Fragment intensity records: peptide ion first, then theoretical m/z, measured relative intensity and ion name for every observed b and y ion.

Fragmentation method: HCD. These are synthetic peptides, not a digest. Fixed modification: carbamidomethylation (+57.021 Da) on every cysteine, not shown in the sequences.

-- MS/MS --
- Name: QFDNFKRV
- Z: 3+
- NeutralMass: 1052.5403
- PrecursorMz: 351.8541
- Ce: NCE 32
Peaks
    118.086 Th, 2 [y1]
    274.187 Th, 46 [y2]
    275.179 Th, 19 [y4++]
    332.200 Th, 25 [y5++]
    389.714 Th, 51 [y6++]
    402.282 Th, 100 [y3]
    463.248 Th, 10 [y7++]
    468.738 Th, 4 [b7++]
    549.351 Th, 87 [y4]
    663.394 Th, 24 [y5]
    778.421 Th, 21 [y6]

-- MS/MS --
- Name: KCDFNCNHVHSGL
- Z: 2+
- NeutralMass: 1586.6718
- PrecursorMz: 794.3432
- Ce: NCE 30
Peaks
    132.102 Th, 3 [y1]
    276.155 Th, 6 [y3]
    289.133 Th, 18 [b2]
    404.160 Th, 24 [b3]
    413.214 Th, 100 [y4]
    512.283 Th, 17 [y5]
    538.705 Th, 24 [b8++]
    551.228 Th, 6 [b4]
    588.240 Th, 14 [b9++]
    649.342 Th, 13 [y6]
    650.280 Th, 4 [y11++]
    656.769 Th, 90 [b10++]
    665.271 Th, 5 [b5]
    700.285 Th, 44 [b11++]
    728.796 Th, 24 [b12++]
    730.296 Th, 30 [y12++]
    763.385 Th, 8 [y7]
    825.302 Th, 4 [b6]
    923.415 Th, 13 [y8]
    939.345 Th, 9 [b7]
    1037.458 Th, 14 [y9]
    1076.404 Th, 22 [b8]
    1175.472 Th, 72 [b9]
    1184.527 Th, 16 [y10]
    1299.553 Th, 15 [y11]
    1459.584 Th, 6 [y12]

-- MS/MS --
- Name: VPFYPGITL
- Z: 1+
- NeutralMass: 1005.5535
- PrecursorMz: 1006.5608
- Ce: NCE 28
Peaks
    197.128 Th, 5 [b2]
    233.150 Th, 2 [y2]
    344.197 Th, 14 [b3]
    500.308 Th, 100 [y5]
    507.260 Th, 25 [b4]
    604.313 Th, 3 [b5]
    661.334 Th, 5 [b6]
    663.371 Th, 21 [y6]
    774.419 Th, 23 [b7]
    875.466 Th, 6 [b8]
    907.492 Th, 8 [y8]

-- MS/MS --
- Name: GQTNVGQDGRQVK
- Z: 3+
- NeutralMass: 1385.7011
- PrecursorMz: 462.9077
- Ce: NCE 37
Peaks
    147.113 Th, 42 [y1]
    186.087 Th, 81 [b2]
    246.181 Th, 2 [y2]
    287.135 Th, 9 [b3]
    294.185 Th, 35 [y5++]
    351.698 Th, 23 [y6++]
    415.728 Th, 10 [y7++]
    444.238 Th, 66 [y8++]
    493.773 Th, 29 [y9++]
    550.794 Th, 10 [y10++]
    587.362 Th, 65 [y5]
    601.318 Th, 9 [y11++]
    702.389 Th, 90 [y6]
    830.448 Th, 15 [y7]
    887.469 Th, 100 [y8]
    986.538 Th, 22 [y9]

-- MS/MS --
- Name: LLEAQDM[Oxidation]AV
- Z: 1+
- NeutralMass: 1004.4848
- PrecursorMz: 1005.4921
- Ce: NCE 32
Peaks
    189.123 Th, 4 [y2]
    227.175 Th, 100 [b2]
    336.159 Th, 38 [y3]
    356.218 Th, 89 [b3]
    427.255 Th, 54 [b4]
    451.186 Th, 29 [y4]
    555.314 Th, 21 [b5]
    579.244 Th, 16 [y5]
    650.281 Th, 18 [y6]
    670.341 Th, 42 [b6]
    779.324 Th, 4 [y7]
    817.376 Th, 12 [b7]
    888.413 Th, 6 [b8]

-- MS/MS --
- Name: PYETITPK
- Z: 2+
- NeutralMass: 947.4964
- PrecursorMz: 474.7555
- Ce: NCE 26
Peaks
    147.113 Th, 5 [y1]
    244.166 Th, 62 [y2]
    261.123 Th, 36 [b2]
    345.213 Th, 17 [y3]
    390.166 Th, 19 [b3]
    426.229 Th, 1 [y7++]
    458.297 Th, 5 [y4]
    491.214 Th, 12 [b4]
    559.345 Th, 24 [y5]
    604.298 Th, 4 [b5]
    688.388 Th, 100 [y6]
    705.345 Th, 7 [b6]
    851.451 Th, 94 [y7]

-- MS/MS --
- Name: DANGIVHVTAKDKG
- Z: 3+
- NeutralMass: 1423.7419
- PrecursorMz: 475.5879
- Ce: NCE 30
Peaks
    187.071 Th, 59 [b2]
    204.134 Th, 17 [y2]
    301.114 Th, 4 [b3]
    319.161 Th, 14 [y3]
    358.136 Th, 7 [b4]
    359.708 Th, 3 [y7++]
    428.238 Th, 45 [y8++]
    447.256 Th, 6 [y4]
    477.772 Th, 62 [y9++]
    518.293 Th, 9 [y5]
    534.314 Th, 12 [y10++]
    562.825 Th, 73 [y11++]
    619.341 Th, 34 [y6]
    619.846 Th, 100 [y12++]
    655.365 Th, 9 [y13++]
    675.362 Th, 3 [b13++]
    718.409 Th, 29 [y7]
    855.468 Th, 22 [y8]
    954.537 Th, 14 [y9]

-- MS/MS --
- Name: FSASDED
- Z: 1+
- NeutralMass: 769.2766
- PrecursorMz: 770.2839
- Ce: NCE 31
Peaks
    235.108 Th, 100 [b2]
    263.087 Th, 55 [y2]
    306.145 Th, 25 [b3]
    378.114 Th, 32 [y3]
    393.177 Th, 32 [b4]
    465.146 Th, 27 [y4]
    508.204 Th, 43 [b5]
    536.183 Th, 30 [y5]

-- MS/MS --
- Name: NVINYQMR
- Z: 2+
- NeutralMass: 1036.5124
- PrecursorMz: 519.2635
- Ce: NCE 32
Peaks
    175.119 Th, 7 [y1]
    214.119 Th, 32 [b2]
    306.159 Th, 3 [y2]
    327.203 Th, 5 [b3]
    434.218 Th, 4 [y3]
    597.281 Th, 14 [y4]
    711.324 Th, 52 [y5]
    824.408 Th, 100 [y6]

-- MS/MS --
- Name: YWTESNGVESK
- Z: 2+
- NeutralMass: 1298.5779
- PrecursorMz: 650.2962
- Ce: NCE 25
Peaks
    147.113 Th, 2 [y1]
    234.145 Th, 8 [y2]
    350.150 Th, 55 [b2]
    363.187 Th, 7 [y3]
    451.198 Th, 6 [b3]
    475.725 Th, 2 [y9++]
    519.277 Th, 4 [y5]
    568.765 Th, 8 [y10++]
    580.240 Th, 1 [b4]
    633.320 Th, 5 [y6]
    720.352 Th, 15 [y7]
    849.395 Th, 18 [y8]
    950.443 Th, 100 [y9]
    1136.522 Th, 5 [y10]

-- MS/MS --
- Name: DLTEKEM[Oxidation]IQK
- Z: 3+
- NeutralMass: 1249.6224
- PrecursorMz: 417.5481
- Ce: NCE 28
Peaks
    147.113 Th, 15 [y1]
    229.118 Th, 16 [b2]
    275.171 Th, 5 [y2]
    330.166 Th, 1 [b3]
    388.255 Th, 3 [y3]
    396.718 Th, 21 [y6++]
    461.239 Th, 13 [y7++]
    511.763 Th, 100 [y8++]
    535.291 Th, 5 [y4]
    568.305 Th, 2 [y9++]
    664.333 Th, 13 [y5]
    792.428 Th, 18 [y6]
    921.471 Th, 1 [y7]

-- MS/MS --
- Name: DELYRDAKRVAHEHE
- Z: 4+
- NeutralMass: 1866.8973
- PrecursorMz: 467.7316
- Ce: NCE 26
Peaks
    148.060 Th, 11 [y1]
    245.077 Th, 30 [b2]
    285.119 Th, 4 [y2]
    359.525 Th, 52 [y9+++]
    449.901 Th, 7 [y11+++]
    504.255 Th, 35 [y12+++]
    538.783 Th, 2 [y9++]
    541.950 Th, 100 [y13+++]
    574.296 Th, 7 [b9++]
    584.964 Th, 9 [y14+++]
    792.352 Th, 7 [b6]

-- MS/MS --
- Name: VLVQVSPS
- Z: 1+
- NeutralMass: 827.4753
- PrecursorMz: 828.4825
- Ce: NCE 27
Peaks
    203.103 Th, 27 [y2]
    213.160 Th, 41 [b2]
    290.135 Th, 21 [y3]
    312.228 Th, 29 [b3]
    440.287 Th, 100 [b4]
    517.262 Th, 11 [y5]
    539.355 Th, 53 [b5]
    616.330 Th, 6 [y6]
    626.387 Th, 40 [b6]